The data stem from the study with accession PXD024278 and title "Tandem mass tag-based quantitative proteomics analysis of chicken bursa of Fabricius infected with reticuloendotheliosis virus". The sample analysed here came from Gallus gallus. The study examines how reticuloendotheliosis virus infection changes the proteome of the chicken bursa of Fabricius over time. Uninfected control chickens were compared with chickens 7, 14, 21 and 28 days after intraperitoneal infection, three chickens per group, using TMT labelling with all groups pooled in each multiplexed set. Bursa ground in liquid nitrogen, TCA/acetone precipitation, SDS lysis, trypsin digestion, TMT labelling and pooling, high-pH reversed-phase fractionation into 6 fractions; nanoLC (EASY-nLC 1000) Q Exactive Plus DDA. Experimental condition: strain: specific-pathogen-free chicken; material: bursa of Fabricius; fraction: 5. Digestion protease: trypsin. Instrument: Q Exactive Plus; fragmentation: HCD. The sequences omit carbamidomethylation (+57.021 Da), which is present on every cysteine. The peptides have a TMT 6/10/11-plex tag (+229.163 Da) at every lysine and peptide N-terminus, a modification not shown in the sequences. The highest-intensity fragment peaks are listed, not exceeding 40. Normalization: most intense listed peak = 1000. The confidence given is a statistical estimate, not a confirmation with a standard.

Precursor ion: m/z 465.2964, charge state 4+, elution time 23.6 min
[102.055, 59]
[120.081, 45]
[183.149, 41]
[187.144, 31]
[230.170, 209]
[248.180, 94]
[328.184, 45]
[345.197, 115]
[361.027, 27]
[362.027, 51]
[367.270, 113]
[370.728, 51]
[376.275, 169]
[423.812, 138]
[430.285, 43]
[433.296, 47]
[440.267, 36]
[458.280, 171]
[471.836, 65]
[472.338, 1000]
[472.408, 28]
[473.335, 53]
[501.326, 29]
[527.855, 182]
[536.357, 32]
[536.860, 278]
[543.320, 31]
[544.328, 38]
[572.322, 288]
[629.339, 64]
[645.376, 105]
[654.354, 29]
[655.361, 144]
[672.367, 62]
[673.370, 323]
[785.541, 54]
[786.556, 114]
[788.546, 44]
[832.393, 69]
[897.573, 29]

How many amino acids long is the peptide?
10 residues in total.

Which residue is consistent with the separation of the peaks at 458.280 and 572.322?
Observed 114.042, residue mass 114.043, matched to asparagine (N).

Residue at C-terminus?
Lysine, written K.

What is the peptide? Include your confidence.
DINTLEPLKK
Certainty: confident, 99%
Alternative assignments: none

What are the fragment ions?
472.338 -> y4^2, 673.370 -> b4, 572.322 -> b3, 536.860 -> y5^2, 230.170 -> tag ion, 527.855 -> y5-H2O^2, 458.280 -> b2, 376.275 -> y1, 655.361 -> b4-H2O, 423.812 -> y3^2, 345.197 -> b1, 367.270 -> y2^2, 645.376 -> a4, 102.055 -> imm E, 430.285 -> a2, 544.328 -> a3, 440.267 -> b2-H2O

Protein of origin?
Acidic leucine-rich nuclear phosphoprotein 32 family member B (ANP32B, Q5ZMN0), residues 102 to 111; it is shared, with other genes numbering 1.

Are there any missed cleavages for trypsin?
The number of missed sites is 1: after K9.

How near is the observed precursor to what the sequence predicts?
Since the calculated m/z is 465.2959, the error works out to +1.1 ppm.